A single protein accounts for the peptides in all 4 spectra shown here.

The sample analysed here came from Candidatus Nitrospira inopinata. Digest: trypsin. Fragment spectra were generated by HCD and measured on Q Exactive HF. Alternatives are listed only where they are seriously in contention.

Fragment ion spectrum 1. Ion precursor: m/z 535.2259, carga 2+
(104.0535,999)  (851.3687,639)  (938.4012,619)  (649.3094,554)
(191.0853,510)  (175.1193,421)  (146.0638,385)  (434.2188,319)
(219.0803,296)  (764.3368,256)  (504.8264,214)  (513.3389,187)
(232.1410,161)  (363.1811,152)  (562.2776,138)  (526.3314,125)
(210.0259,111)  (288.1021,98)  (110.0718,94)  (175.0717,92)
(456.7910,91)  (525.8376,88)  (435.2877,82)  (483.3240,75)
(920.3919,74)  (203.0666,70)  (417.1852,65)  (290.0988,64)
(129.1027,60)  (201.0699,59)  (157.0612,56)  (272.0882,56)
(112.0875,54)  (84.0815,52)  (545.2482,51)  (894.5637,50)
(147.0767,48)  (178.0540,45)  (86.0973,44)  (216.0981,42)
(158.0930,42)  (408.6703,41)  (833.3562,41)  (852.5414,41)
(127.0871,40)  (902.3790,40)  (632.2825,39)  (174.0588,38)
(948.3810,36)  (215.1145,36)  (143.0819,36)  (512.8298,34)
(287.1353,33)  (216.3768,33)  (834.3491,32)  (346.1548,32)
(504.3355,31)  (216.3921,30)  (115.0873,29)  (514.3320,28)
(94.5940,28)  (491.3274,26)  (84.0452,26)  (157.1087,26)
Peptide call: MSSDSQAMGR
Match confidence: confident, 99%
Labelled peaks: 175.1193 y1 | 232.1410 y2 | 363.1811 y3 | 434.2188 y4 | 562.2776 y5 | 649.3094 y6 | 764.3368 y7 | 851.3687 y8 | 938.4012 y9 | 219.0803 b2 | 157.1087 y1-H2O | 158.0930 y1-NH3 | 215.1145 y2-NH3 | 346.1548 y3-NH3 | 545.2482 y5-NH3 | 632.2825 y6-NH3 | 833.3562 y8-H2O | 834.3491 y8-NH3 | 920.3919 y9-H2O | 201.0699 b2-H2O | 288.1021 b3-H2O | 191.0853 a2 | 147.0767 int(SS-CO) | 157.0612 int(SS-H2O) | 175.0717 int(SS) | 203.0666 int(SD) | 216.0981 int(SQ) | 272.0882 int(SSD-H2O) | 287.1353 int(SQA) | 290.0988 int(SSD) | 84.0452 imm. Q-NH3 | 104.0535 imm. M | 112.0875 imm. R-NH3

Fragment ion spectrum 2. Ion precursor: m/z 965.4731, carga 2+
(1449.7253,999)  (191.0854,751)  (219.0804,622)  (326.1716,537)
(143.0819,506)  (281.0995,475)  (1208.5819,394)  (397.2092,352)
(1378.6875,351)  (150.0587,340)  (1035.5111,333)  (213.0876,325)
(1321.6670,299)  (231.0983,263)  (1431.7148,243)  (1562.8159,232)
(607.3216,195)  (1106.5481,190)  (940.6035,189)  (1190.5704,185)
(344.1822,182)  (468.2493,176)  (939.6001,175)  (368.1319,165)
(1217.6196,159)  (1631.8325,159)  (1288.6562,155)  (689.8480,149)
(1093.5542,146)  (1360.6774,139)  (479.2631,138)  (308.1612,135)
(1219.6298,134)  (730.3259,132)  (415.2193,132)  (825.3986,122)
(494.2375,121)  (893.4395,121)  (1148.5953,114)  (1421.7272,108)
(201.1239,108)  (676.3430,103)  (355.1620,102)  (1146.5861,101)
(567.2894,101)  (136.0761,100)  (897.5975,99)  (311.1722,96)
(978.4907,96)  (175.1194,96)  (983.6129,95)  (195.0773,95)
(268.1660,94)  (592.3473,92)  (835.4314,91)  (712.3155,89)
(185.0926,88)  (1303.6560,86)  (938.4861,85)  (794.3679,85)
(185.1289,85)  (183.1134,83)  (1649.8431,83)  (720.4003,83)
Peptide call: ETIAAEDILHDLGAISMM
Match confidence: confident, 99%
Labelled peaks: 150.0587 y1 | 281.0995 y2 | 368.1319 y3 | 231.0983 b2 | 344.1822 b3 | 415.2193 b4 | 730.3259 b7 | 1093.5542 b10 | 1208.5819 b11 | 1321.6670 b12 | 1378.6875 b13 | 689.8480 b13 2+ | 1449.7253 b14 | 1562.8159 b15 | 1649.8431 b16 | 213.0876 b2-H2O | 326.1716 b3-H2O | 397.2092 b4-H2O | 468.2493 b5-H2O | 712.3155 b7-H2O | 825.3986 b8-H2O | 938.4861 b9-H2O | 1190.5704 b11-H2O | 1303.6560 b12-H2O | 1360.6774 b13-H2O | 1431.7148 b14-H2O | 1631.8325 b16-H2O | 1421.7272 a14 | 143.0819 int(AA) | 183.1134 int(IS-H2O) | 185.1289 int(IA) | 191.0854 int(SM-CO) | 201.1239 int(IS) | 219.0804 int(SM) | 479.2631 int(DILH)

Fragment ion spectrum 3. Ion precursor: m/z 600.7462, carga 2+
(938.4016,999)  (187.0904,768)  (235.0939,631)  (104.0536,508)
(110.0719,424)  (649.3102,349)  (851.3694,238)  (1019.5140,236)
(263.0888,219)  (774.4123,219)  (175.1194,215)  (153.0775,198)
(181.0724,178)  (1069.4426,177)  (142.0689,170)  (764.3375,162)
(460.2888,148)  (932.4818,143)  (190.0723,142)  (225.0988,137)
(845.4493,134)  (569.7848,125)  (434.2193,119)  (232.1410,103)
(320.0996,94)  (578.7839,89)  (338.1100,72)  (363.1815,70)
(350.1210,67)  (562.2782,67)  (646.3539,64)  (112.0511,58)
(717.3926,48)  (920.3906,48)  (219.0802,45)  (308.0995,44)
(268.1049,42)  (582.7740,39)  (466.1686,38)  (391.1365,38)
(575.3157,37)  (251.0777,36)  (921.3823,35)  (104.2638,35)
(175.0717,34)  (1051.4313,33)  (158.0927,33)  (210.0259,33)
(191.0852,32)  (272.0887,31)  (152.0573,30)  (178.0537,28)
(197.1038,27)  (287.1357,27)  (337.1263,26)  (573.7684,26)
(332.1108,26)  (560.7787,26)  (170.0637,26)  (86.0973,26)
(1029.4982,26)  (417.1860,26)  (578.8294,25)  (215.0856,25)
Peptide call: MMSSDSQAMGR
Match confidence: confident, 99%
Labelled peaks: 175.1194 y1 | 232.1410 y2 | 363.1815 y3 | 434.2193 y4 | 562.2782 y5 | 649.3102 y6 | 764.3375 y7 | 851.3694 y8 | 938.4016 y9 | 1069.4426 y10 | 263.0888 b2 | 350.1210 b3 | 158.0927 y1-NH3 | 920.3906 y9-H2O | 921.3823 y9-NH3 | 1051.4313 y10-H2O | 332.1108 b3-H2O | 235.0939 a2 | 175.0717 int(SS) | 191.0852 int(MS-CO) | 219.0802 int(MS) | 287.1357 int(SQA) | 104.0536 imm. M

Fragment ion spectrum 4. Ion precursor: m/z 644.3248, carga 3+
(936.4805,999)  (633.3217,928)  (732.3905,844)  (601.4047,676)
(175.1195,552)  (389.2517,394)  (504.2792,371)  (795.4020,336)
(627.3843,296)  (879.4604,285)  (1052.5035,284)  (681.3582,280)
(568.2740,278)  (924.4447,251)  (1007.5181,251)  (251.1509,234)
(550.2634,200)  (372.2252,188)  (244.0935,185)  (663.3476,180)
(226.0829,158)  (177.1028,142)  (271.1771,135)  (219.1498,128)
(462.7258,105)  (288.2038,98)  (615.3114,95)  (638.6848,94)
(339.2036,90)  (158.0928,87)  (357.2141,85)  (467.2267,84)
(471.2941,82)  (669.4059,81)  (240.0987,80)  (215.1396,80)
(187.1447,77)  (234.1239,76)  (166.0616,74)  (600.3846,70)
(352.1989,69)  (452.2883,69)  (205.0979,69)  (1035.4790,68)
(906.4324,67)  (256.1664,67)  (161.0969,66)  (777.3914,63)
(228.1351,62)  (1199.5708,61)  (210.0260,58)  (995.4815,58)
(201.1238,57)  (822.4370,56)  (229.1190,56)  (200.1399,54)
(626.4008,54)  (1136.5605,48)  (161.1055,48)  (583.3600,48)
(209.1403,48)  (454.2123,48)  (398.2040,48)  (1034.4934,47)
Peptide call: IHTDTLNEAGFVEDTIR
Match confidence: confident, 99%
Labelled peaks: 175.1195 y1 | 288.2038 y2 | 389.2517 y3 | 504.2792 y4 | 633.3217 y5 | 732.3905 y6 | 879.4604 y7 | 936.4805 y8 | 1007.5181 y9 | 1136.5605 y10 | 251.1509 b2 | 352.1989 b3 | 467.2267 b4 | 568.2740 b5 | 681.3582 b6 | 795.4020 b7 | 398.2040 b7 2+ | 924.4447 b8 | 462.7258 b8 2+ | 995.4815 b9 | 1052.5035 b10 | 1199.5708 b11 | 158.0928 y1-NH3 | 271.1771 y2-NH3 | 372.2252 y3-NH3 | 615.3114 y5-H2O | 550.2634 b5-H2O | 663.3476 b6-H2O | 777.3914 b7-H2O | 906.4324 b8-H2O | 454.2123 b8-NH3 2+ | 1034.4934 b10-H2O | 1035.4790 b10-NH3 | 177.1028 int(GF-CO) | 187.1447 int(TL-CO) | 200.1399 int(LN-CO) | 201.1238 int(VE-CO) | 205.0979 int(GF) | 215.1396 int(TL) | 226.0829 int(NE-H2O) | 228.1351 int(LN) | 229.1190 int(VE) | 244.0935 int(NE)

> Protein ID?
Urease subunit alpha (ureC, A0A0S4KV95).

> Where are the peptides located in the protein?
IHTDTLNEAGFVEDTIR (248-264), ETIAAEDILHDLGAISMM (343-360), MMSSDSQAMGR (359-369), MSSDSQAMGR (360-369).

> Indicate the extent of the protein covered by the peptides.
Residues covered: 44; residues in the protein: 574; coverage: 8%.